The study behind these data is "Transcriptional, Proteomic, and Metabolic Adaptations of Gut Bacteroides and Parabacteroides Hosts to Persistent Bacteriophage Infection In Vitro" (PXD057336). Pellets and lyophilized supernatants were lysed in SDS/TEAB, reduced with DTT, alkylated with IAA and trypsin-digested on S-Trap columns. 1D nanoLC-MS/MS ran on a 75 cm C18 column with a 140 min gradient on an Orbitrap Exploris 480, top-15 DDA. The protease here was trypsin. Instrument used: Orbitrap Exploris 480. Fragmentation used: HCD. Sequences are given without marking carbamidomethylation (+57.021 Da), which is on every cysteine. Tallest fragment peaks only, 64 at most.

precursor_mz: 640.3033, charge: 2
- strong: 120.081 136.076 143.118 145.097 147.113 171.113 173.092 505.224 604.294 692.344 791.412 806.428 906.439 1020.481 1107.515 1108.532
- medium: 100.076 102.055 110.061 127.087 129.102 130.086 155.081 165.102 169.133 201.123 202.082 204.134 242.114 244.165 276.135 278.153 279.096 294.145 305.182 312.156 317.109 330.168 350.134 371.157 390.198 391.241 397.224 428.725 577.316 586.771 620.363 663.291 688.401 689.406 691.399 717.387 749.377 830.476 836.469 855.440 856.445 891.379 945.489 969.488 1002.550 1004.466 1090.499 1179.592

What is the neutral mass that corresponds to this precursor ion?
Take the m/z, subtract 1.00728, multiply what remains by 2, and you get 1278.592 Da.

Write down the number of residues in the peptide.
It contains 11 residues.

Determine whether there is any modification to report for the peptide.
None.

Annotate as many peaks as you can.
y1 at 147.113 | y2 at 278.153 | y3 at 391.241 | y4 at 577.316 | y5 at 692.344 | y6 at 791.412 | y7 at 906.439 | y8 at 1020.481 | y9 at 1107.515 | b2 at 173.092 | y1-H2O at 129.102 | y1-NH3 at 130.086 | b2-H2O at 155.081 | b3-H2O at 242.114 | a2 at 145.097 | int. SND at 317.109

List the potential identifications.
ATSNDVDWLMK
Probability: 99%

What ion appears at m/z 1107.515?
That's y9 at m/z 1107.515, in other words the last 9 residues (SNDVDWLMK), charge 1+.

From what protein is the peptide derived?
Vitamin B12-dependent ribonucleotide reductase (BT_2145, Q8A5U3, Bacteroides thetaiotaomicron), residues 529 to 539 (other genes whose proteins hold it: 6).

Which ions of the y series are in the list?
y1, y2, y3, y4, y5, y6, y7, y8 and y9.

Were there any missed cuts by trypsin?
Zero.